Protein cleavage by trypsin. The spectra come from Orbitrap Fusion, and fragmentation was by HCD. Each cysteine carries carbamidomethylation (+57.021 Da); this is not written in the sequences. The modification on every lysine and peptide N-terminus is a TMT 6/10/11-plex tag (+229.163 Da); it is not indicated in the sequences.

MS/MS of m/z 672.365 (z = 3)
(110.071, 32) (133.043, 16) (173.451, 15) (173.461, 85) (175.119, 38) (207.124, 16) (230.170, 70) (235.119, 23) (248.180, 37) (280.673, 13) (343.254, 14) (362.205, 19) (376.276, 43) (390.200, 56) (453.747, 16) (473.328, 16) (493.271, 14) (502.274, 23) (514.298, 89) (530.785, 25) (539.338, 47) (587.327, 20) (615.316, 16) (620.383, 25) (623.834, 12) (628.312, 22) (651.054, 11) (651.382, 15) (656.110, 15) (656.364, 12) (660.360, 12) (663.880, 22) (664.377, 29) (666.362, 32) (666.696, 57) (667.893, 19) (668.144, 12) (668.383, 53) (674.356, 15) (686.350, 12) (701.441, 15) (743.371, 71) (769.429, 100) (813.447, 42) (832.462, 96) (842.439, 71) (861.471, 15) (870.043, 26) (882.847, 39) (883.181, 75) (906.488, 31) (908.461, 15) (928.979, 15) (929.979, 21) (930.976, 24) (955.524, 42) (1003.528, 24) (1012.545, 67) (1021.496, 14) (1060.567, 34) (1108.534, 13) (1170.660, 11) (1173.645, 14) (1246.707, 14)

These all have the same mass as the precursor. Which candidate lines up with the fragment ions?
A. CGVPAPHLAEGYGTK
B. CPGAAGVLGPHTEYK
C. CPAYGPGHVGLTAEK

Selected: B, CPGAAGVLGPHTEYK. Matched ions (b and y): 3 for A, 21 for B and 3 for C.

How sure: 99%
Annotation: y1 376.276, y2 539.338, y3 668.383, y4 769.429, y5 906.488, y5^2+ 453.747, y6^2+ 502.274, y7 1060.567, y7^2+ 530.785, y8 1173.645, y8^2+ 587.327, y14^2+ 813.447, b1 390.200, b4 615.316, b5 686.350, b6 743.371, b7 842.439, b8 955.524, b9 1012.545, b11^2+ 623.834, b12^2+ 674.356, y6-H2O^2+ 493.271, y10-H2O^2+ 656.364, a1 362.205, parent-H2O^3+ 666.362, internal PH-CO 207.124, internal PH 235.119, immonium H 110.071, immonium C(cam) 133.043, whole tag 230.170, parent-H2O^3+ 13C 666.696